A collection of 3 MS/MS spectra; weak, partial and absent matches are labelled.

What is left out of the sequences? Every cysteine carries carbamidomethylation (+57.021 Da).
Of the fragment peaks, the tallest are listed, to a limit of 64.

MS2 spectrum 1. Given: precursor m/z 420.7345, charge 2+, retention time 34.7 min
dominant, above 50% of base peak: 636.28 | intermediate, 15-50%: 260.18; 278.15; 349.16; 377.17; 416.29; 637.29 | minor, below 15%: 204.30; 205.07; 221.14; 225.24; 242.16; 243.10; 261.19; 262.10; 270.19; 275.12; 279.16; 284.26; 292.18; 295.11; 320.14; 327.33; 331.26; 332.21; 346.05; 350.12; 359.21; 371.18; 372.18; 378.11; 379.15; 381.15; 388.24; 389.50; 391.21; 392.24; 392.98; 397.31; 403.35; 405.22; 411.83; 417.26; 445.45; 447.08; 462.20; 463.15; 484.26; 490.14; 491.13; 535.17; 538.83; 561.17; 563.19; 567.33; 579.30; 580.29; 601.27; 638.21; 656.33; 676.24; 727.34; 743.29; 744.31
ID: GFGYGVIK, low / GFGYGVLK, low
The sequence fits with Ile and with Leu.
Observed mass: 839.454 Da
Ion assignments for the first candidate: 260.18 [y2] | 359.21 [y3] | 416.29 [y4] | 579.30 [y5] | 636.28 [y6] | 205.07 [b2] | 262.10 [b3] | 242.16 [y2-H2O] | 563.19 [b6-H2O] | 411.83 [precursor-H2O 2+] | 417.26 [y4 13C] | 580.29 [y5 13C] | 637.29 [y6 13C]

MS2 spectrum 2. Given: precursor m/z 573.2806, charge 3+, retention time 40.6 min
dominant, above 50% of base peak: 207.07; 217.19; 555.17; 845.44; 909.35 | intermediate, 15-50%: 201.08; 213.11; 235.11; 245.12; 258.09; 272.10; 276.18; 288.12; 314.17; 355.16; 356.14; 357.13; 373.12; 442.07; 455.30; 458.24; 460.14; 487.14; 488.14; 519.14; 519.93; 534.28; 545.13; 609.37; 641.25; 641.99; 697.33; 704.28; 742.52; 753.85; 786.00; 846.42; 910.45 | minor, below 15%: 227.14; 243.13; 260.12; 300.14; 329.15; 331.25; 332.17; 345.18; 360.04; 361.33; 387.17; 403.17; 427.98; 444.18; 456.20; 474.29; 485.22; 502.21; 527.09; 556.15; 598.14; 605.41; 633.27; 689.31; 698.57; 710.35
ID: FSSDPFKPDVIM(+15.99)YR, high
Calculated monoisotopic mass: 1716.8181 Da
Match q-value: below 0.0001
Observed mass: 1716.820 Da
Ion assignments: 485.22 [y3] | 598.14 [y4] | 697.33 [y5] | 909.35 [y7] | 455.30 [y7 2+] | 641.25 [y10 2+] | 742.52 [y12 2+] | 786.00 [y13 2+] | 235.11 [b2] | 534.28 [b5] | 217.19 [b2-H2O] | 207.07 [a2] | 910.45 [y7 13C]

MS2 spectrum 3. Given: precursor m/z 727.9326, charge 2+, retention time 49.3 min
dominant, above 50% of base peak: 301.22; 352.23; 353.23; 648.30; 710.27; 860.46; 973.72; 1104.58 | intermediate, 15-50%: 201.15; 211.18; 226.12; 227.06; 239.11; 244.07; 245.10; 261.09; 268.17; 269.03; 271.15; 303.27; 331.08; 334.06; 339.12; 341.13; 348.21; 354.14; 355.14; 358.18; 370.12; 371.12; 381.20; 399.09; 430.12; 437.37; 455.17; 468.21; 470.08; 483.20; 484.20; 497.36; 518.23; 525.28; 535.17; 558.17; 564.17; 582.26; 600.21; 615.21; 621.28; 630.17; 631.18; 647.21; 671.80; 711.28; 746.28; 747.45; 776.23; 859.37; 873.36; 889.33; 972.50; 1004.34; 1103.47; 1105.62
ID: ITHMIIVPVLYR, high
Calculated monoisotopic mass: 1453.8479 Da
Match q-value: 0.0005
Observed mass: 1453.851 Da
Ion assignments: 647.21 [y5] | 746.28 [y6] | 859.37 [y7] | 972.50 [y8] | 1103.47 [y9] | 352.23 [b3] | 483.20 [b4] | 334.06 [b3-H2O] | 455.17 [a4]

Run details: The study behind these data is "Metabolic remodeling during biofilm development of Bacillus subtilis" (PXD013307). Sample from Bacillus subtilis subsp. subtilis NCIB 3610 = ATCC 6051 = DSM 10. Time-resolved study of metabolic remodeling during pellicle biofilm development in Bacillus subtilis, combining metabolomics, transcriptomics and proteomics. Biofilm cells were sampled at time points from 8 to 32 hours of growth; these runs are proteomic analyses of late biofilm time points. Peptides were produced with trypsin as the protease. Ion dissociation was performed by HCD. Fragment masses are of low resolution, good to about 0.5 m/z.